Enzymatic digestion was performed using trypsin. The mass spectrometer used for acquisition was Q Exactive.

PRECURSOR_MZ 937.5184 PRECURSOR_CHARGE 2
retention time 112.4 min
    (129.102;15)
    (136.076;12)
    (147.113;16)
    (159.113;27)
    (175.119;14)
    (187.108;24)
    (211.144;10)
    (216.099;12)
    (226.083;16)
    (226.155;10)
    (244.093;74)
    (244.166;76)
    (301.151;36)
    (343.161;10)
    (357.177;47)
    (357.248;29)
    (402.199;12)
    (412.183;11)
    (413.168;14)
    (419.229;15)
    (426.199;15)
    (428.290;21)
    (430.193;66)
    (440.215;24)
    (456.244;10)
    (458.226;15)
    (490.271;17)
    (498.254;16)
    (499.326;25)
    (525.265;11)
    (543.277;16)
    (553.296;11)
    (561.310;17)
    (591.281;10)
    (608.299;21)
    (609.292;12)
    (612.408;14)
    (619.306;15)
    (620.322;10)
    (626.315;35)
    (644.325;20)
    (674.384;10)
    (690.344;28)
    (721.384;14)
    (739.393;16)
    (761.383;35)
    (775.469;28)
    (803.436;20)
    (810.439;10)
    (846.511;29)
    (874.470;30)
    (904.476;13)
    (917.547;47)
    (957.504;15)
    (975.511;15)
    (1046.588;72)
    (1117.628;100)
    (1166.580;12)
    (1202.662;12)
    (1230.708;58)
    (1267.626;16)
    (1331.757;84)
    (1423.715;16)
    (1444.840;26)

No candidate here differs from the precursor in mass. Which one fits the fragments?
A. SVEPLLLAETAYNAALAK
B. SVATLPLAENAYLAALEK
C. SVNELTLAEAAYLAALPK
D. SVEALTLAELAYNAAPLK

Candidate C, SVNELTLAEAAYLAALPK. The matched b and y ions number 2 for A, 2 for B, 19 for C and 5 for D.

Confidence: very high
Peak annotations:
m/z 1117.628: y11
m/z 1331.757: y13
m/z 244.166: y2
m/z 244.093: int NE
m/z 1046.588: y10
m/z 430.193: b4
m/z 1230.708: y12
m/z 917.547: y9
m/z 357.177: int NEL
m/z 301.151: b3
m/z 626.315: b6-H2O
m/z 357.248: y3
m/z 846.511: y8
m/z 775.469: y7
m/z 159.113: a2
m/z 1444.840: y14
m/z 499.326: y5
m/z 187.108: b2
m/z 428.290: y4
m/z 644.325: b6
m/z 147.113: y1
m/z 739.393: b7-H2O
m/z 543.277: b5
m/z 226.083: int NE-H2O
m/z 458.226: int NELT
m/z 419.229: int AAYL
m/z 129.102: y1-H2O
m/z 413.168: b4-NH3
m/z 612.408: y6
m/z 402.199: a4
m/z 136.076: imm(Y)
m/z 216.099: int NE-CO
m/z 525.265: b5-H2O
m/z 412.183: b4-H2O
m/z 211.144: int LP
m/z 226.155: y2-H2O
m/z 456.244: int VNEL
m/z 343.161: int VNE
m/z 810.439: b8-H2O